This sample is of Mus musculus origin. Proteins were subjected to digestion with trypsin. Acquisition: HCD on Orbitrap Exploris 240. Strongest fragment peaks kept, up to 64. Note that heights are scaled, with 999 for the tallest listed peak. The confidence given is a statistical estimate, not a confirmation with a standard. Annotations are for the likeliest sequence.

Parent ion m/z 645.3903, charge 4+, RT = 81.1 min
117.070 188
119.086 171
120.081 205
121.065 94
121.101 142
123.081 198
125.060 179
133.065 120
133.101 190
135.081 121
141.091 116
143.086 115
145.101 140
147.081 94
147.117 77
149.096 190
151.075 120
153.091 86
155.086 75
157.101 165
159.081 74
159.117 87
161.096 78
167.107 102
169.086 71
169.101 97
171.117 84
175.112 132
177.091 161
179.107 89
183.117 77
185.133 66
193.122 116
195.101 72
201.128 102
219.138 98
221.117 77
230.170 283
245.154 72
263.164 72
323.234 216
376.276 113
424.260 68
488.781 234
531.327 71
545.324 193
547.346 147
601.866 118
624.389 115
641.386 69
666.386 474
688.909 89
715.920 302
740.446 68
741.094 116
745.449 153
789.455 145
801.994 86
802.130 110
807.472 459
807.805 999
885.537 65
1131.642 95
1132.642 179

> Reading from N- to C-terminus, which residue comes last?
The residue is lysine (K).

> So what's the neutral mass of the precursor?
2577.532 Da, i.e. (m/z − 1.00728) × 4.

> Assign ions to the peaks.
y1: 376.276
y3^2: 323.234
y8^2: 624.389
y9^2: 688.909
y10^2: 745.449
y11^2: 801.994
b3^2: 424.260
b4^2: 488.781
b5^2: 545.324
b6^2: 601.866
b7^2: 666.386
b8^2: 715.920
b9^2: 789.455
y5-NH3: 885.537
Imm-F: 120.081
whole tag: 230.170

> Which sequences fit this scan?
[+229.1629]-MK[+229.1629]EEIIEVFVQELRK[+229.1629] (secure, 99%)

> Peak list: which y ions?
y1, y3, y8, y9, y10 and y11.